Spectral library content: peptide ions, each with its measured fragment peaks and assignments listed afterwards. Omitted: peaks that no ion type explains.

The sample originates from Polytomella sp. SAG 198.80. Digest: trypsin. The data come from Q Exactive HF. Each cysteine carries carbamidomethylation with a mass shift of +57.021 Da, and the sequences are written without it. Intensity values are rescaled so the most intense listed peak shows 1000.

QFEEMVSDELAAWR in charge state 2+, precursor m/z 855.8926
{120.081, 29} "imm. F"
{159.091, 33} "imm. W"
{175.119, 37} "y1"
{248.139, 31} "a2"
{361.196, 28} "y2"
{388.151, 56} "b3-17"
{405.176, 48} "b3"
{432.241, 37} "y3"
{503.277, 47} "y4"
{517.190, 107} "b4-17"
{616.356, 68} "y5"
{745.394, 251} "y6"
{847.387, 91} "prec-17^2"
{860.426, 178} "y7"
{929.435, 61} "y8-18"
{947.453, 1000} "y8"
{1046.526, 632} "y9"
{1177.562, 462} "y10"
{1306.606, 405} "y11"
{1435.645, 630} "y12"
Assignment confidence: near certain